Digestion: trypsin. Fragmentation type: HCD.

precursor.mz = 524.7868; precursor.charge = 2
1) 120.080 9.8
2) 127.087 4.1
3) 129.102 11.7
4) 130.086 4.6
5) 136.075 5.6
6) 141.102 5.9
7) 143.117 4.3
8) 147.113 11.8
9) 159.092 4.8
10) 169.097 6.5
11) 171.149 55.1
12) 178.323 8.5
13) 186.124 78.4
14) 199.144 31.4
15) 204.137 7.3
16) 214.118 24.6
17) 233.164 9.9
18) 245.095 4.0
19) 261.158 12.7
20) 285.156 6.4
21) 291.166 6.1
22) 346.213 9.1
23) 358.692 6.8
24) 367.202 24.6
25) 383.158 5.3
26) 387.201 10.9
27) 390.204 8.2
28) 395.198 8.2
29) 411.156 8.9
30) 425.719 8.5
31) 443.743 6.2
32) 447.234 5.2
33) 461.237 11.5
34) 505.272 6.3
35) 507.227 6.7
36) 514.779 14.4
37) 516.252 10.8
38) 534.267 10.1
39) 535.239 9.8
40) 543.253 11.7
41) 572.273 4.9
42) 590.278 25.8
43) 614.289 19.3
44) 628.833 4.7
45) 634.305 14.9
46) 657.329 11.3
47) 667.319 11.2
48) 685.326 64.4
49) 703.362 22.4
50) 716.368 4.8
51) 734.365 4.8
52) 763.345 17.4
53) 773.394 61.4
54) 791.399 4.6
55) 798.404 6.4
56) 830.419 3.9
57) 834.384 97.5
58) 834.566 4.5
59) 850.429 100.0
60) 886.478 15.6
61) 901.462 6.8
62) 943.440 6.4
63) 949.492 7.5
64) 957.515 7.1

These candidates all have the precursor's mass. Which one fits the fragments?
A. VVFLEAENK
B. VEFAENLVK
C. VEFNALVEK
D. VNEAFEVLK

The answer is A, VVFLEAENK.

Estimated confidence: near certain
Interpreted peaks: 120.080 F immonium, 129.102 y1-H2O, 130.086 y1-NH3, 147.113 y1, 171.149 a2, 199.144 b2, 261.158 y2, 346.213 b3, 390.204 y3, 425.719 y7++, 461.237 y4, 572.273 y5-H2O, 590.278 y5, 703.362 y6, 850.429 y7, 949.492 y8